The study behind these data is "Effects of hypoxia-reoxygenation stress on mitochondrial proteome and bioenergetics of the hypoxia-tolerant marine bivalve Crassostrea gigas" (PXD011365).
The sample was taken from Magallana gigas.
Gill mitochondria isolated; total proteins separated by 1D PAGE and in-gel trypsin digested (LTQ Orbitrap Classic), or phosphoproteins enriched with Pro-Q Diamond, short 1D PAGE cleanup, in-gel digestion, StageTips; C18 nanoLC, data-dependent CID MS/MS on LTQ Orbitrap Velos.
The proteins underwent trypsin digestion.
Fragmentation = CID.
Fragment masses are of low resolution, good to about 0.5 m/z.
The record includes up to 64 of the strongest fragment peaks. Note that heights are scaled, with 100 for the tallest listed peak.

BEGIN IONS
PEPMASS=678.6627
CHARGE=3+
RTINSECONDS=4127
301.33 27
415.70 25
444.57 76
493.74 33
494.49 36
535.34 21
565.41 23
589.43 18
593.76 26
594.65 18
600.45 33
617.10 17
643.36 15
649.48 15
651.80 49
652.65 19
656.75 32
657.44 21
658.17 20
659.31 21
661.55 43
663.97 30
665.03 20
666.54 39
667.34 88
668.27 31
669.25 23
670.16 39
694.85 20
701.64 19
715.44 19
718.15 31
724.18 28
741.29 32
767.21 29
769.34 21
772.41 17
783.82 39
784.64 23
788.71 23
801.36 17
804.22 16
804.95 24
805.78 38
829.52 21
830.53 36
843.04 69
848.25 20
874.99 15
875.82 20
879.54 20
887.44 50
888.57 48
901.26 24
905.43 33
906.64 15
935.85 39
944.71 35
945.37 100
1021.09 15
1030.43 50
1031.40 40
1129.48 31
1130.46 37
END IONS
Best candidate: APVFDELEEVGM[Oxidation]TPEGGLK
Estimated probability: 99%
Mods: oxidation on M12; Elemental formula: C89H140N20O32S; Error: -0.0 ppm; Intensity explained: 24%; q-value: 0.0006; Neutral mass: 2032.966 Da; Stretches of unproven order: A1-E6, P14-L18
Fragment assignments: 600.45 -> y6, 848.25 -> y8 +M[Oxidation]T, 905.43 -> y9 +G, 659.31 -> b6, 772.41 -> b7 +L, 901.26 -> b8 +E, 1030.43 -> b9 +E, 1129.48 -> b10 +V, 565.41 -> b10++, 593.76 -> b11++ +G, 667.34 -> b12++ +M[Oxidation], 718.15 -> b13++ +T, 944.71 -> b18++, 1031.40 -> b9 isotope